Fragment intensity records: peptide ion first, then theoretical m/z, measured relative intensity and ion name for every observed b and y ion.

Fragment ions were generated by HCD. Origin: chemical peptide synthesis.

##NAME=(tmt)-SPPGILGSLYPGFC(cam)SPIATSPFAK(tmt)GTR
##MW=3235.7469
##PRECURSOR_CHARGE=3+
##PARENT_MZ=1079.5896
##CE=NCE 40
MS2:
mz:175.119, abundance:38, annotation:y1
mz:317.202, abundance:45, annotation:b1
mz:333.188, abundance:10, annotation:y3
mz:381.245, abundance:5, annotation:y5++
mz:503.306, abundance:12, annotation:y7++
mz:568.329, abundance:43, annotation:b4
mz:681.413, abundance:100, annotation:b5
mz:689.406, abundance:9, annotation:y11++
mz:690.446, abundance:7, annotation:y4
mz:737.933, abundance:24, annotation:y12++
mz:761.483, abundance:6, annotation:y5
mz:781.449, abundance:7, annotation:y13++
mz:794.497, abundance:20, annotation:b6
mz:851.519, abundance:21, annotation:b7
mz:861.464, abundance:13, annotation:y14++
mz:938.551, abundance:64, annotation:b8
mz:1005.604, abundance:45, annotation:y7
mz:1012.035, abundance:27, annotation:y17++
mz:1051.635, abundance:51, annotation:b9
mz:1092.636, abundance:33, annotation:y8
mz:1193.684, abundance:44, annotation:y9
mz:1214.698, abundance:36, annotation:b10
mz:1264.721, abundance:52, annotation:y10
mz:1377.805, abundance:13, annotation:y11
mz:1474.858, abundance:52, annotation:y12
mz:1561.890, abundance:13, annotation:y13
mz:1721.921, abundance:12, annotation:y14

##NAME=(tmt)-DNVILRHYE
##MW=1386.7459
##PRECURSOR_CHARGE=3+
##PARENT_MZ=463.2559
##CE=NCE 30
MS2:
mz:148.060, abundance:10, annotation:y1
mz:311.124, abundance:19, annotation:y2
mz:345.197, abundance:7, annotation:b1
mz:359.188, abundance:5, annotation:y5++
mz:415.730, abundance:9, annotation:y6++
mz:448.183, abundance:5, annotation:y3
mz:459.240, abundance:51, annotation:b2
mz:470.793, abundance:44, annotation:b6++
mz:522.285, abundance:2, annotation:y8++
mz:539.322, abundance:100, annotation:b7++
mz:558.308, abundance:59, annotation:b3
mz:604.284, abundance:11, annotation:y4
mz:620.854, abundance:11, annotation:b8++
mz:671.393, abundance:8, annotation:b4
mz:717.368, abundance:51, annotation:y5
mz:784.477, abundance:2, annotation:b5
mz:830.452, abundance:16, annotation:y6
mz:940.578, abundance:2, annotation:b6

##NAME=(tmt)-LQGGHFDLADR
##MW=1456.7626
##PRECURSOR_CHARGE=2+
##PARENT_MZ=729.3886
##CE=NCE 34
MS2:
mz:175.119, abundance:82, annotation:y1
mz:290.146, abundance:3, annotation:y2
mz:343.254, abundance:33, annotation:b1
mz:361.183, abundance:6, annotation:y3
mz:361.711, abundance:10, annotation:b5++
mz:435.245, abundance:4, annotation:b6++
mz:471.313, abundance:22, annotation:b2
mz:474.267, abundance:100, annotation:y4
mz:492.759, abundance:62, annotation:b7++
mz:528.334, abundance:7, annotation:b3
mz:549.301, abundance:19, annotation:b8++
mz:584.819, abundance:9, annotation:b9++
mz:585.356, abundance:11, annotation:b4
mz:589.294, abundance:6, annotation:y5
mz:642.333, abundance:12, annotation:b10++
mz:722.415, abundance:16, annotation:b5
mz:736.362, abundance:7, annotation:y6
mz:869.483, abundance:8, annotation:b6
mz:873.421, abundance:4, annotation:y7
mz:930.443, abundance:4, annotation:y8
mz:984.510, abundance:55, annotation:b7
mz:987.464, abundance:19, annotation:y9
mz:1115.523, abundance:21, annotation:y10
mz:1168.631, abundance:4, annotation:b9
mz:1283.658, abundance:34, annotation:b10

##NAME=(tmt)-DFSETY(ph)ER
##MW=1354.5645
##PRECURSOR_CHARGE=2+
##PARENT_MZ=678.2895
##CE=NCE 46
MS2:
mz:175.119, abundance:100, annotation:y1
mz:304.162, abundance:10, annotation:y2
mz:345.197, abundance:81, annotation:b1
mz:492.266, abundance:34, annotation:b2
mz:547.191, abundance:8, annotation:y3
mz:579.298, abundance:34, annotation:b3
mz:648.239, abundance:19, annotation:y4
mz:708.340, abundance:46, annotation:b4
mz:809.388, abundance:19, annotation:b5
mz:864.313, abundance:6, annotation:y6
mz:1011.382, abundance:13, annotation:y7

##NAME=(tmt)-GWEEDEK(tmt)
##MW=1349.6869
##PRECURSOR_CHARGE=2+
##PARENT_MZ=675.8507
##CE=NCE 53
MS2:
mz:287.192, abundance:100, annotation:b1
mz:376.276, abundance:21, annotation:y1
mz:473.271, abundance:15, annotation:b2
mz:505.318, abundance:11, annotation:y2
mz:602.314, abundance:9, annotation:b3
mz:731.356, abundance:2, annotation:b4
mz:749.388, abundance:2, annotation:y4
mz:846.383, abundance:4, annotation:b5

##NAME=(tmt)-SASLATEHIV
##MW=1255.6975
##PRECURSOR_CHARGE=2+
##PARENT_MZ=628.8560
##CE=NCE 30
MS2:
mz:231.170, abundance:3, annotation:y2
mz:368.229, abundance:8, annotation:y3
mz:388.239, abundance:1, annotation:b2
mz:513.775, abundance:100, annotation:b8++
mz:570.317, abundance:33, annotation:b9++
mz:588.355, abundance:4, annotation:b4
mz:598.320, abundance:1, annotation:y5
mz:659.393, abundance:6, annotation:b5
mz:760.440, abundance:6, annotation:b6
mz:889.483, abundance:40, annotation:b7
mz:1026.542, abundance:3, annotation:b8

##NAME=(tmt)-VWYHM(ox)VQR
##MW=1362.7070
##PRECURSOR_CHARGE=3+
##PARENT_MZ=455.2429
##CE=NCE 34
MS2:
mz:175.119, abundance:35, annotation:y1
mz:303.178, abundance:17, annotation:y2
mz:329.239, abundance:42, annotation:b1
mz:343.674, abundance:18, annotation:y5++
mz:402.246, abundance:58, annotation:y3
mz:408.224, abundance:65, annotation:b4++
mz:425.205, abundance:3, annotation:y6++
mz:481.741, abundance:18, annotation:b5++
mz:515.318, abundance:93, annotation:b2
mz:518.245, abundance:2, annotation:y7++
mz:531.276, abundance:5, annotation:b6++
mz:549.281, abundance:30, annotation:y4
mz:595.305, abundance:3, annotation:b7++
mz:678.381, abundance:100, annotation:b3
mz:686.340, abundance:10, annotation:y5
mz:815.440, abundance:3, annotation:b4

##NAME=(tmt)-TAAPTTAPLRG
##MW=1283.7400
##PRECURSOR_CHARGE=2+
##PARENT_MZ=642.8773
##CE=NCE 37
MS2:
mz:232.140, abundance:6, annotation:y2
mz:331.218, abundance:44, annotation:b1
mz:345.224, abundance:1, annotation:y3
mz:402.255, abundance:64, annotation:b2
mz:406.735, abundance:2, annotation:y8++
mz:442.277, abundance:21, annotation:y4
mz:473.292, abundance:100, annotation:b3
mz:513.314, abundance:14, annotation:y5
mz:570.345, abundance:3, annotation:b4
mz:605.361, abundance:23, annotation:b10++
mz:614.362, abundance:39, annotation:y6
mz:671.393, abundance:18, annotation:b5
mz:715.410, abundance:7, annotation:y7
mz:772.440, abundance:39, annotation:b6
mz:812.462, abundance:92, annotation:y8
mz:843.477, abundance:54, annotation:b7
mz:883.500, abundance:39, annotation:y9
mz:940.530, abundance:1, annotation:b8
mz:954.537, abundance:56, annotation:y10
mz:1053.614, abundance:5, annotation:b9

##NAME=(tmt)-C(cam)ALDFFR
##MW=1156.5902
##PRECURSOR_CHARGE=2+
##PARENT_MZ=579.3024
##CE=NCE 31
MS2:
mz:175.119, abundance:29, annotation:y1
mz:322.187, abundance:4, annotation:y2
mz:390.201, abundance:9, annotation:b1
mz:461.238, abundance:6, annotation:b2
mz:469.256, abundance:77, annotation:y3
mz:574.322, abundance:10, annotation:b3
mz:584.283, abundance:2, annotation:y4
mz:689.349, abundance:100, annotation:b4
mz:697.367, abundance:2, annotation:y5
mz:768.404, abundance:9, annotation:y6
mz:836.417, abundance:26, annotation:b5
mz:983.486, abundance:11, annotation:b6

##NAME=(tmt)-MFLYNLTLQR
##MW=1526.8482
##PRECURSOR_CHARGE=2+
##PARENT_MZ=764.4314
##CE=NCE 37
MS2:
mz:175.119, abundance:100, annotation:y1
mz:303.178, abundance:13, annotation:y2
mz:361.211, abundance:99, annotation:b1
mz:416.262, abundance:15, annotation:y3
mz:508.279, abundance:83, annotation:b2
mz:517.309, abundance:14, annotation:y4
mz:621.363, abundance:98, annotation:b3
mz:630.393, abundance:22, annotation:y5
mz:744.436, abundance:29, annotation:y6
mz:784.427, abundance:57, annotation:b4
mz:898.469, abundance:94, annotation:b5
mz:907.500, abundance:51, annotation:y7
mz:1011.553, abundance:40, annotation:b6
mz:1020.584, abundance:41, annotation:y8
mz:1112.601, abundance:31, annotation:b7
mz:1167.652, abundance:79, annotation:y9
mz:1225.685, abundance:8, annotation:b8
mz:1353.744, abundance:20, annotation:b9

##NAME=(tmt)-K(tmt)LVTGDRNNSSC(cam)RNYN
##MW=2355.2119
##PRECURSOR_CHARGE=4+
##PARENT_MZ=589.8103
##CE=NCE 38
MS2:
mz:133.061, abundance:33, annotation:y1
mz:294.218, abundance:52, annotation:b1++
mz:296.124, abundance:12, annotation:y2
mz:350.760, abundance:58, annotation:b2++
mz:400.294, abundance:54, annotation:b3++
mz:410.167, abundance:2, annotation:y3
mz:410.264, abundance:33, annotation:b7+++
mz:448.278, abundance:12, annotation:b8+++
mz:450.818, abundance:17, annotation:b4++
mz:479.328, abundance:13, annotation:b5++
mz:486.293, abundance:13, annotation:b9+++
mz:515.303, abundance:17, annotation:b10+++
mz:536.842, abundance:100, annotation:b6++
mz:544.314, abundance:29, annotation:b11+++
mz:566.268, abundance:8, annotation:y4
mz:587.428, abundance:4, annotation:b1
mz:597.658, abundance:27, annotation:b12+++
mz:614.893, abundance:6, annotation:b7++
mz:642.779, abundance:31, annotation:y10++
mz:649.691, abundance:4, annotation:b13+++
mz:671.914, abundance:4, annotation:b8++
mz:726.299, abundance:12, annotation:y5
mz:779.327, abundance:19, annotation:y13++
mz:813.331, abundance:13, annotation:y6
mz:815.967, abundance:2, annotation:b11++
mz:828.861, abundance:13, annotation:y14++
mz:885.403, abundance:8, annotation:y15++
mz:900.363, abundance:12, annotation:y7
mz:1128.449, abundance:8, annotation:y9

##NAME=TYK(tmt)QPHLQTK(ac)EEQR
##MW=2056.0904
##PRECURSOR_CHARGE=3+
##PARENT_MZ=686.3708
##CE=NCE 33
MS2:
mz:175.119, abundance:24, annotation:y1
mz:265.118, abundance:10, annotation:b2
mz:303.178, abundance:63, annotation:y2
mz:375.721, abundance:8, annotation:b4++
mz:432.220, abundance:13, annotation:y3
mz:492.777, abundance:98, annotation:b6++
mz:549.319, abundance:75, annotation:b7++
mz:561.263, abundance:12, annotation:y4
mz:605.812, abundance:19, annotation:y9++
mz:613.348, abundance:54, annotation:b8++
mz:622.376, abundance:49, annotation:b3
mz:654.339, abundance:75, annotation:y10++
mz:663.872, abundance:15, annotation:b9++
mz:731.368, abundance:15, annotation:y5
mz:748.925, abundance:17, annotation:b10++
mz:750.435, abundance:81, annotation:b4
mz:813.446, abundance:26, annotation:b11++
mz:832.416, abundance:58, annotation:y6
mz:877.967, abundance:55, annotation:b12++
mz:941.997, abundance:12, annotation:b13++
mz:960.474, abundance:100, annotation:y7
mz:1073.559, abundance:79, annotation:y8
mz:1210.617, abundance:12, annotation:y9
mz:1307.670, abundance:24, annotation:y10

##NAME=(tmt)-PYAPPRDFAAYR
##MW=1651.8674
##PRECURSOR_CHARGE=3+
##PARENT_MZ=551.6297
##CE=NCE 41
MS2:
mz:175.119, abundance:100, annotation:y1
mz:327.223, abundance:2, annotation:b1
mz:338.182, abundance:7, annotation:y2
mz:409.219, abundance:10, annotation:y3
mz:456.269, abundance:4, annotation:b6++
mz:480.257, abundance:16, annotation:y4
mz:490.286, abundance:57, annotation:b2
mz:513.782, abundance:13, annotation:b7++
mz:546.783, abundance:20, annotation:y9++
mz:561.323, abundance:94, annotation:b3
mz:582.301, abundance:7, annotation:y10++
mz:587.316, abundance:10, annotation:b8++
mz:622.835, abundance:22, annotation:b9++
mz:627.325, abundance:48, annotation:y5
mz:658.353, abundance:22, annotation:b10++
mz:663.833, abundance:7, annotation:y11++
mz:739.885, abundance:15, annotation:b11++
mz:742.352, abundance:27, annotation:y6
mz:1092.558, abundance:5, annotation:y9
mz:1326.659, abundance:4, annotation:y11